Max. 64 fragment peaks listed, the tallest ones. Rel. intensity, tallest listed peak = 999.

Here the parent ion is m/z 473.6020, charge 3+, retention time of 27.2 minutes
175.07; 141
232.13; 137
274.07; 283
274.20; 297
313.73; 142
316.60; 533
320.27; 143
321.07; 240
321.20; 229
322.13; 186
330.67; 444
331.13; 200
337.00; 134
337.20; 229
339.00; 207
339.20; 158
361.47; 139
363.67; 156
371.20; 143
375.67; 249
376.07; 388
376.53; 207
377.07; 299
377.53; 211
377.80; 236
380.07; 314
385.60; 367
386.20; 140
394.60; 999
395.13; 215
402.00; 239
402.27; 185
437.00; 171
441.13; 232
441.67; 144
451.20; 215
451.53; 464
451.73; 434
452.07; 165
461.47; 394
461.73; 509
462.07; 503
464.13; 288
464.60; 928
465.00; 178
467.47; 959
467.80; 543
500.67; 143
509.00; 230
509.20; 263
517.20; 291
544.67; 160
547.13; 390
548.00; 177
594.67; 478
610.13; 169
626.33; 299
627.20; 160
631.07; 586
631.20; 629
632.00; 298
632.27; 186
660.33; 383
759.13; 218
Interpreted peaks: 175.07 y1 | 274.07 y2 | 316.60 y6++ | 330.67 b2++ | 331.13 y3 | 380.07 y7++ | 394.60 b3++ | 402.27 y4 | 451.53 b4++ | 467.47 prec-H2O+++ | 509.20 b5++ | 517.20 y5 | 544.67 b6++ | 547.13 b1 | 548.00 b1 iso1 | 631.20 y6 | 660.33 b2
Likeliest peptide: (+304.21)-K(+114.03)IQNDAGVR
How sure: 90%
Close rivals: none close
Error: -0.6 ppm
Intensity explained: 35%
Cleavages seen: 8 of 8
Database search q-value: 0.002

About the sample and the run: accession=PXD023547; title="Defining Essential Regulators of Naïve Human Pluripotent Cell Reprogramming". Organism: Homo sapiens. Sample details: material: pluripotent stem cell chromatin; extract: anti-PCGF3+5 chromatin immunoprecipitation (RIME). Digestion protease: trypsin. Run on Orbitrap Fusion Lumos, fragmented with CID. Expect fragment mass errors of up to 0.5 m/z.